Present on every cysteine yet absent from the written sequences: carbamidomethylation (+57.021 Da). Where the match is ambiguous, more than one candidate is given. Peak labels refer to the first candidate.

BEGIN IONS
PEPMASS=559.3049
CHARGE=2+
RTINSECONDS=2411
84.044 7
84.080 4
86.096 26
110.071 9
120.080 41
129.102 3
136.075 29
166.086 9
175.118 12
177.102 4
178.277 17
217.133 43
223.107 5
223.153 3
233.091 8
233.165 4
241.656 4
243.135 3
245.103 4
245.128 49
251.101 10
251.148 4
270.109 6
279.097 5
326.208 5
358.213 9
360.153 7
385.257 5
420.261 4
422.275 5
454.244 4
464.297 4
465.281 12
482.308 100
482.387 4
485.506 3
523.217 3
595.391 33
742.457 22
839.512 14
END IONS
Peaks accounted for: 86.096 is immonium L/I, 120.080 is immonium F, 136.075 is immonium Y, 175.118 is y1, 217.133 is internal PF-CO, 241.656 is y4++, 245.128 is internal PF, 251.101 is a2, 279.097 is b2, 358.213 is internal PFL, 360.153 is internal DPF, 385.257 is y3, 420.261 is y7++, 464.297 is y4-H2O, 465.281 is y4-NH3, 482.308 is y4, 523.217 is b4, 595.391 is y5, 742.457 is y6, 839.512 is y7
Putative IDs:
1. YDPFLPPLR | 0.99
Modified residues: none
Formula: C55H80N12O13
Calculated monoisotopic mass: 1116.5968 Da
Bond coverage: 6 of 8
Source protein: Carbonic anhydrase-related protein 11 (CA11, O75493)
Position in protein: 80-88
Precursor neutral mass: 1116.595 Da
Termini: one end was not made by the enzyme
Residues whose order the peaks leave open: Y1-D2, P7-L8

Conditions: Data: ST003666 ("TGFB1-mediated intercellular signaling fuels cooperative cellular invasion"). In terms of species, the sample is from Homo sapiens. Sample details: material: conditioned medium; strain: follower subpopulation. Proteins were subjected to digestion with trypsin. Instrument: Thermo Orbitrap Fusion Lumos Tribrid, HCD.